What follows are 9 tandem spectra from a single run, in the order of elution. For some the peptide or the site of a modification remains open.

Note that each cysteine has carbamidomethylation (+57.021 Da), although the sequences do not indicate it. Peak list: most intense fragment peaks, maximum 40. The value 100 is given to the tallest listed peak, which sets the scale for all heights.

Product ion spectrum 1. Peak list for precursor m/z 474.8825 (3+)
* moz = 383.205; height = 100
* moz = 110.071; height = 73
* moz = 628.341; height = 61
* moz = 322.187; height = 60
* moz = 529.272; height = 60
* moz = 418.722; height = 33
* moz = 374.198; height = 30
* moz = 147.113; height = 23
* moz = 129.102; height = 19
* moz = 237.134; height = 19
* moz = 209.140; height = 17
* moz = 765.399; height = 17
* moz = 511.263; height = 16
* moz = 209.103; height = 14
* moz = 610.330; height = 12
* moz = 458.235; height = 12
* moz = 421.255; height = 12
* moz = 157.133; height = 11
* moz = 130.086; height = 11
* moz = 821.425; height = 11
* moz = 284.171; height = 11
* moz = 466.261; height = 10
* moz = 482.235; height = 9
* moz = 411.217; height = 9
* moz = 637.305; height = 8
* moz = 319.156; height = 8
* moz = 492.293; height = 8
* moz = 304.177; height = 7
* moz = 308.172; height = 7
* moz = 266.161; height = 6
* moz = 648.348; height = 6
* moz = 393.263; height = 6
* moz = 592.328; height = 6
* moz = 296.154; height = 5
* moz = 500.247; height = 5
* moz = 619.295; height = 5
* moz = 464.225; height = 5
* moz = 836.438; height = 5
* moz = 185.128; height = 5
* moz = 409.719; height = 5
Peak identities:
129.10  y1-H2O
130.09  y1-NH3
147.11  y1
411.22  y7^2+
592.33  y5
821.43  y7
Match: DNAGDETQTTDKK (confidence 85%)
Monoisotopic mass: 1421.6270 Da
Protein's organism: Mus musculus

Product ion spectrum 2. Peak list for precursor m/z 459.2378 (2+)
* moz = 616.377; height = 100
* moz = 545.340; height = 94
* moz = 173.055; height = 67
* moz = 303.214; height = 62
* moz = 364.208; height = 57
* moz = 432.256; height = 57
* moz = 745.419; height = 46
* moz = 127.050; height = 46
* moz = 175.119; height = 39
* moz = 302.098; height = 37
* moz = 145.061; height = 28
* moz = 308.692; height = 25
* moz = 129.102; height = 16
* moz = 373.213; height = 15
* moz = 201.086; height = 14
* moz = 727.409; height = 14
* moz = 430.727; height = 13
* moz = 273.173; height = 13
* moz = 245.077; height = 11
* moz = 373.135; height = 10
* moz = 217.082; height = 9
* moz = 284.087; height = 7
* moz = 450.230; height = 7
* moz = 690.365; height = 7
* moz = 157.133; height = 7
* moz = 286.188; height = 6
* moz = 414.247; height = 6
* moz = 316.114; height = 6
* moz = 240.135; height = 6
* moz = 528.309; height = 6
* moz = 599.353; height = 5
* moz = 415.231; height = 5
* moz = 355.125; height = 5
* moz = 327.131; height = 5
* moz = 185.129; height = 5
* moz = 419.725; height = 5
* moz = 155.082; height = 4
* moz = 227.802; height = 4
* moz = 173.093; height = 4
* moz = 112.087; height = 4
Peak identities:
112.09  imm R-NH3
145.06  a2
157.13  internal AL-CO
173.06  b2
173.09  internal EA-CO
175.12  y1
185.13  internal AL
201.09  internal EA
217.08  internal DE-CO
245.08  internal DE
273.17  y4^2+
284.09  b3-H2O
286.19  y2-NH3
302.10  b3
303.21  y2
308.69  y5^2+
316.11  internal DEA
355.13  b4-H2O
364.21  y6-H2O^2+
373.14  b4
373.21  y6^2+
414.25  y3-H2O
415.23  y3-NH3
430.73  y7^2+
432.26  y3
450.23  p-H2O^2+
528.31  y4-NH3
545.34  y4
599.35  y5-NH3
616.38  y5
727.41  y6-H2O
745.42  y6
Match: GDEALEKR (confidence 99%)
Monoisotopic mass: 916.4614 Da
Protein's organism: Mus musculus

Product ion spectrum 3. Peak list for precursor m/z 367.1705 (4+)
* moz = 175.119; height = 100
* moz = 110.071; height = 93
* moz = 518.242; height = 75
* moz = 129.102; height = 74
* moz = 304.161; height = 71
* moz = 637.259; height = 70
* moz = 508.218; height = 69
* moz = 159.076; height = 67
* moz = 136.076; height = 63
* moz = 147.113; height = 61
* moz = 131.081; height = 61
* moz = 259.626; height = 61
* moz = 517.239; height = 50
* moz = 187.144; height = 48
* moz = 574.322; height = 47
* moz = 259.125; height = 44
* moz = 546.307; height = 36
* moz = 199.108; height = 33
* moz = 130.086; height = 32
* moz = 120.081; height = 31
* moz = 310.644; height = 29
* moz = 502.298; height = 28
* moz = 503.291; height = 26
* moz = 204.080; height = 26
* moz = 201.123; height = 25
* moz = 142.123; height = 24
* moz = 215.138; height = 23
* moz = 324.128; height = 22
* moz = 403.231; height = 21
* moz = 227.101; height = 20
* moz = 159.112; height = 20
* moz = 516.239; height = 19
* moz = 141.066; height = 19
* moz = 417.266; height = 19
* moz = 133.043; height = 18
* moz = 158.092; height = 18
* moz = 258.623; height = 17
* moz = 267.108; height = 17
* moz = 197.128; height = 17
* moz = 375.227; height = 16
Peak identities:
110.07  imm H
133.04  imm C(cam)
158.09  a2
175.12  y1
Match: ANAHSVVECDHAR (confidence 60%)

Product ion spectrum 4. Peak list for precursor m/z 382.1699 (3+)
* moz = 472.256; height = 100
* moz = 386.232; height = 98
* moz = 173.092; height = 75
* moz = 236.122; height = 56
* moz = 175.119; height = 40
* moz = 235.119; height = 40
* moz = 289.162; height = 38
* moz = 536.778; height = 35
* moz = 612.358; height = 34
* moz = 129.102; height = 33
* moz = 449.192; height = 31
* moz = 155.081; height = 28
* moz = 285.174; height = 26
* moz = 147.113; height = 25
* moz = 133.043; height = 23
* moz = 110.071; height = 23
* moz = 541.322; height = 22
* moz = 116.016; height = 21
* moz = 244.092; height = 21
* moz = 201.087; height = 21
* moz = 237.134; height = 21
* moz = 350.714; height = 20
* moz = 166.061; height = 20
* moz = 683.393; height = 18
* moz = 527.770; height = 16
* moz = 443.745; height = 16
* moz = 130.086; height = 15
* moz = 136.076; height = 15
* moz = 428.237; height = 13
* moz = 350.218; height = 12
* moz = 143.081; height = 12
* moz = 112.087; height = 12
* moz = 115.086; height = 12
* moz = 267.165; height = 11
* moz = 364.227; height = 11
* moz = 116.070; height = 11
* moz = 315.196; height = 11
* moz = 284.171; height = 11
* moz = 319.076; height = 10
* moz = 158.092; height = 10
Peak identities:
110.07  imm H
112.09  imm R-NH3
133.04  imm C(cam)
158.09  y1-NH3
175.12  y1
237.13  b2
289.16  y3
350.22  b3
449.19  y4
Match: VHLEGCCGGR (confidence 99%)
Monoisotopic mass: 1143.4913 Da
Protein's organism: Mus musculus

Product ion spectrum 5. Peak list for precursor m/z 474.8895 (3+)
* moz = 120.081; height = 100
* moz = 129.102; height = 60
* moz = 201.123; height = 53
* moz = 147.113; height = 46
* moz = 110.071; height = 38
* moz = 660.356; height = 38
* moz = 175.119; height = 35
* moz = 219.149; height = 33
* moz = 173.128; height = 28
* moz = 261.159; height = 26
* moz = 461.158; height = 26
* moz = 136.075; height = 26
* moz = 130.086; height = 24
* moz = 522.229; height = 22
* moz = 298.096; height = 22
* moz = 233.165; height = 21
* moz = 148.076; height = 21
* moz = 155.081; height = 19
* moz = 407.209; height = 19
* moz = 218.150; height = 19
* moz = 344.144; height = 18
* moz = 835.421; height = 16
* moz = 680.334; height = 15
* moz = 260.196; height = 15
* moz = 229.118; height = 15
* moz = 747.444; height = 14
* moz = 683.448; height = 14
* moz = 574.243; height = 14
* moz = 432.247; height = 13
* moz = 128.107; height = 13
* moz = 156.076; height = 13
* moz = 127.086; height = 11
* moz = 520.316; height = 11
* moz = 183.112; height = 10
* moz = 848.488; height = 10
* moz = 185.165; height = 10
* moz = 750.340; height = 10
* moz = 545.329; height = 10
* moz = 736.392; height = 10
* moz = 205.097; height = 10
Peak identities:
110.07  imm H
136.08  imm Y
175.12  y1
298.10  b2
344.14  internal DLD
407.21  y3
461.16  b3
522.23  y4
574.24  b4
750.34  y6
Match: CHYLVDLDTMR (confidence 99%)
Monoisotopic mass: 1421.6432 Da
Protein's organism: Mus musculus

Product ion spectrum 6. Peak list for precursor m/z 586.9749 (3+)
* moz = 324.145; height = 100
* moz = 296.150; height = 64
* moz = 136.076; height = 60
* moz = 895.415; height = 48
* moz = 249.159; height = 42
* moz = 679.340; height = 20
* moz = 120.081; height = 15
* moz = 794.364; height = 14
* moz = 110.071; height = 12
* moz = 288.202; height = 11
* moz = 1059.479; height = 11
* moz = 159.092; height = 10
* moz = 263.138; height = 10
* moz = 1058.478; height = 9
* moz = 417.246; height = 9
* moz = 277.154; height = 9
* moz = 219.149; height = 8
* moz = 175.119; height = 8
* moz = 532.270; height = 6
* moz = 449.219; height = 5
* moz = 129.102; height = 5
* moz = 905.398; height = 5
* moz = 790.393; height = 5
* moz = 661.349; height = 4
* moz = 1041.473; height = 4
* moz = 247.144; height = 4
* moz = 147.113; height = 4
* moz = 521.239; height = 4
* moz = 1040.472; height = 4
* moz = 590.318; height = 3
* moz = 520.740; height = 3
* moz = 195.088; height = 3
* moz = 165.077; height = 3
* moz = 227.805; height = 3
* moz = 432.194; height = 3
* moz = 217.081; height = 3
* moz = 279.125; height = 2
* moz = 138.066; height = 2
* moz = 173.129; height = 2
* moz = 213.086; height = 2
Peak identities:
129.10  y1-H2O
147.11  y1
590.32  y6
661.35  y7
790.39  y8
Match: VSVATPDVSLEASEGAVK (confidence 60%)
Apparently also in the isolation window: LYTDFDEIR, 2+, precursor 586.28. Ions: y1 175.12, b2 277.15, y2 288.20, y3 417.25, y4 532.27, y5 679.34, y6 794.36, y7 895.42, y8 1058.48

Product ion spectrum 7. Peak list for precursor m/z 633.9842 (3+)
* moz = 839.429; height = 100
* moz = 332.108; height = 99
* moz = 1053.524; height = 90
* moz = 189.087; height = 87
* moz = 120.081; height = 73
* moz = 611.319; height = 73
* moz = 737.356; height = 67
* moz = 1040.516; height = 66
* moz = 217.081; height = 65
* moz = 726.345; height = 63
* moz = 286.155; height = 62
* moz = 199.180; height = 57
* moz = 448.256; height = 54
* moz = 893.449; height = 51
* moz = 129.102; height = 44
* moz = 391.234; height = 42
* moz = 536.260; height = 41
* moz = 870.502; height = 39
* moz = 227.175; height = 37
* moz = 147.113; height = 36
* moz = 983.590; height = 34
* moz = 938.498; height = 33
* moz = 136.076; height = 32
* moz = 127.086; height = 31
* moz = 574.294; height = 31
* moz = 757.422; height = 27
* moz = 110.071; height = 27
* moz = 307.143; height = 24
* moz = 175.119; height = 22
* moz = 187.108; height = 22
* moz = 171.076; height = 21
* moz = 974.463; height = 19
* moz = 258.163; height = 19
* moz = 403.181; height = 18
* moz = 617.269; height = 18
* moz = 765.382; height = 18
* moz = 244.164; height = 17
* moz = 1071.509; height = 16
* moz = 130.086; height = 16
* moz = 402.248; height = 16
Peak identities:
129.10  y1-H2O
130.09  y1-NH3
147.11  y1
307.14  y2
536.26  y10^2+
974.46  y9
1071.51  y10
Match: SSEEALIVPPDAVAVDCK (confidence 90%)
Monoisotopic mass: 1898.9295 Da
Protein's organism: Mus musculus

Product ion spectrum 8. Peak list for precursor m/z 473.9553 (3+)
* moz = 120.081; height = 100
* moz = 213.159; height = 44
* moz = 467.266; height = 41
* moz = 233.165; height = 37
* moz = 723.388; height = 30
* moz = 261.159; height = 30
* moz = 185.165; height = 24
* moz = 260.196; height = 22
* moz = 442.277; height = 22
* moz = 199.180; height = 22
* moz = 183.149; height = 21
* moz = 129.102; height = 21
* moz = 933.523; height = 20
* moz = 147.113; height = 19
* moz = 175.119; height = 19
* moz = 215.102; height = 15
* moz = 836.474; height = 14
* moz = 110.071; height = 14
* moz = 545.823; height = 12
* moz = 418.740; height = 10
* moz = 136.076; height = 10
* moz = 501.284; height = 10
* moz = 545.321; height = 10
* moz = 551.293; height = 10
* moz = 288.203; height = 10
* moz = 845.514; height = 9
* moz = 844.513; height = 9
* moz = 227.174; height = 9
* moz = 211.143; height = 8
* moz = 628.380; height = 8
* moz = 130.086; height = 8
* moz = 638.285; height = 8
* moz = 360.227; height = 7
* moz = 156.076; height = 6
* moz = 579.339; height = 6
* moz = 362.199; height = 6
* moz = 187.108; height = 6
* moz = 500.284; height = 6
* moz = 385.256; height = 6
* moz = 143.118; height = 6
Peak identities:
110.07  imm H
120.08  imm F
175.12  y1
183.15  internal IP-CO
199.18  internal LI-CO
211.14  internal IP
227.17  internal LI
233.17  a2
261.16  b2
362.20  y7^2+
418.74  y8^2+
442.28  y4
467.27  y9^2+
579.34  y5
628.38  y12-NH3^2+
723.39  y7
836.47  y8
933.52  y9
Match: FLIIPLGSHPVAR (confidence 99%)
Monoisotopic mass: 1418.8398 Da
Protein's organism: Mus musculus

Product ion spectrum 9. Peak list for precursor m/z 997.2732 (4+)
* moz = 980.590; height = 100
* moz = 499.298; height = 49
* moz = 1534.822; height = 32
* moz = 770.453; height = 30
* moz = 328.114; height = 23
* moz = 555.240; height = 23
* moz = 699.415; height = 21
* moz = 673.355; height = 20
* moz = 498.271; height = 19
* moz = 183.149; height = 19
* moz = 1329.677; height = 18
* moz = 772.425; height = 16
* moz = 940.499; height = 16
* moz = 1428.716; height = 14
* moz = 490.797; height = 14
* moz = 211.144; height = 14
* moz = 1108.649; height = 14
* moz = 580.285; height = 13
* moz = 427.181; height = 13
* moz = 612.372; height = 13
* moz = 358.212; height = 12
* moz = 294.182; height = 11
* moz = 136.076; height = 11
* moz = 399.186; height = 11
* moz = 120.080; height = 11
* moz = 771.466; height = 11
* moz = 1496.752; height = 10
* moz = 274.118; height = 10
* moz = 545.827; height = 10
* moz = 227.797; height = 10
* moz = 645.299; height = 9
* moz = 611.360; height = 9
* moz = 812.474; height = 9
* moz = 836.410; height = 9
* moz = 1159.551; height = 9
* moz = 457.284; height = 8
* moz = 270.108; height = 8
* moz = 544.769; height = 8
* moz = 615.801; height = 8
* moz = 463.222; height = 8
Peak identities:
120.08  imm F
136.08  imm Y
183.15  internal PI-CO
211.14  internal PI
274.12  b2
328.11  internal PDD
358.21  internal PIF
427.18  internal DVPD
457.28  internal PIFV
463.22  internal FVTD
490.80  y10^2+
499.30  y5
545.83  y11-H2O^2+
555.24  internal PDDVQ
645.30  b6
673.36  internal PIFVTD
699.42  y7
770.45  y8
980.59  y10
1108.65  y11
1534.82  y15
Match: SWQTAASTVSASNLIYPIFVTDVPDDVQPIASLPGVAR (confidence 60%)

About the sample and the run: The biological material was derived from Mus musculus. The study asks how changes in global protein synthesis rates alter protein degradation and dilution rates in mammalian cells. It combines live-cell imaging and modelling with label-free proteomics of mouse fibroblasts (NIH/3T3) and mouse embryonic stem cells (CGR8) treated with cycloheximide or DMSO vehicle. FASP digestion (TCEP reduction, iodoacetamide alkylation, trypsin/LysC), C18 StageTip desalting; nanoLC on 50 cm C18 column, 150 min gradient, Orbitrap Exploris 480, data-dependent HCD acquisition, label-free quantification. Digestion protease: trypsin. Instrument and fragmentation method: Orbitrap Exploris 480, HCD.